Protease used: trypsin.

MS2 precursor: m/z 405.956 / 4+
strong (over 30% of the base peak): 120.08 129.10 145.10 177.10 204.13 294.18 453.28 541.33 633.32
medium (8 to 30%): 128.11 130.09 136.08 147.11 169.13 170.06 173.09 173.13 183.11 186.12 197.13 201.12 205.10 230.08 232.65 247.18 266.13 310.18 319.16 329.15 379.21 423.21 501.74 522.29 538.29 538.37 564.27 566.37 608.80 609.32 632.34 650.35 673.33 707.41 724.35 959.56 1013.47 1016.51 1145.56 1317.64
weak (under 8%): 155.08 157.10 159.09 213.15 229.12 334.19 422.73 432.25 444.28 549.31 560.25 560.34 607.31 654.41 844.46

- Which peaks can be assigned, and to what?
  {"120.08": "imm(F)", "129.10": "y1-H2O", "130.09": "y1-NH3", "147.11": "y1", "177.10": "a2", "186.12": "y2-H2O", "204.13": "y2", "205.10": "b2", "319.16": "y3", "422.73": "y7++", "432.25": "y4", "560.34": "y5", "564.27": "y10-H2O++", "608.80": "y11++", "707.41": "y6", "844.46": "y7", "1016.51": "y9", "1145.56": "y10", "1317.64": "y12"}

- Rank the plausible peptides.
  1. GFVTAEGDHFKLDGK | 99%
Another precursor seems to contribute: AGKPVIQVEFK (3+, m/z 405.91): y2 294.18, b5 453.28, y4 522.29, b6 566.37, y5 650.35, y8 959.56